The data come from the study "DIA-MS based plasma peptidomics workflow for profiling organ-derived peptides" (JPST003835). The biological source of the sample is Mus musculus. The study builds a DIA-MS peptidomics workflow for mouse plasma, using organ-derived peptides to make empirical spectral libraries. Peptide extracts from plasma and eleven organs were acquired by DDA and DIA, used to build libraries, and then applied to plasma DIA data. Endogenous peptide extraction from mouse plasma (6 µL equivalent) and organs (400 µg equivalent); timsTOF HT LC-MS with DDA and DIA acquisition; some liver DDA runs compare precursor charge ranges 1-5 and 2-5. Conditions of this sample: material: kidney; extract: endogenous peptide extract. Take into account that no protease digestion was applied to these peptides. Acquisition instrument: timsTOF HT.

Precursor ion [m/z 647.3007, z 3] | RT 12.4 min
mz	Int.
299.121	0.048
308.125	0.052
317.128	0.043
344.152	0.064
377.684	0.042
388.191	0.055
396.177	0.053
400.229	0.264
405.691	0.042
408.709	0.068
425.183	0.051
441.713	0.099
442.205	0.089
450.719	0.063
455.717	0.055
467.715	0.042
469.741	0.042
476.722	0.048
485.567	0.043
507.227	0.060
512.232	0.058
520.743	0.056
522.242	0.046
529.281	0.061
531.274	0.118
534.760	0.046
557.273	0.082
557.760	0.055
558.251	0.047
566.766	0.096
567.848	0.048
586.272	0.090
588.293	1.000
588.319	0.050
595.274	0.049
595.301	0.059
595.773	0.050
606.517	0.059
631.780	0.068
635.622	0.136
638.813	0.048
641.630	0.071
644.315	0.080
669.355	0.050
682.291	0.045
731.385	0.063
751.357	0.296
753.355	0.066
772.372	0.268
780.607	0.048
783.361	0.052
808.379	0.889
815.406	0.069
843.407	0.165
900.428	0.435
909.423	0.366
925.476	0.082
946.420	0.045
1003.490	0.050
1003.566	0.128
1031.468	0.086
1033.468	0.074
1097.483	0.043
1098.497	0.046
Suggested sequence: GTNRGASQAGMTGYGMPRQ (very high)
Modifications: none | Chemical formula: C77H126N28O27S2 | Calculated monoisotopic mass: 1938.8789 Da | Matched intensity: 72% | Bonds covered: 11 of 18 | Precursor neutral mass: 1938.880 Da | Order taken from the database: G1-A6, P17-Q19
Fragment assignments:
mz,ion
377.684,b_8-18^2
396.177,y_7-17^2
400.229,y_3
441.713,b_10-18^2
442.205,b_10-17^2
450.719,b_10^2
507.227,b_11-18^2
512.232,y_9-17^2
520.743,y_9^2
529.281,a_6
531.274,y_4
557.273,b_6
557.760,b_12-18^2
558.251,b_12-17^2
566.766,b_12^2
586.272,b_13-18^2
588.293,y_5
595.274,b_13^2
595.773,b_13^2 M+1
641.630,precursor-17^3
644.315,b_7
751.357,y_6
772.372,b_8
808.379,y_7
843.407,b_9
900.428,b_10
909.423,y_8
1031.468,b_11
1097.483,y_10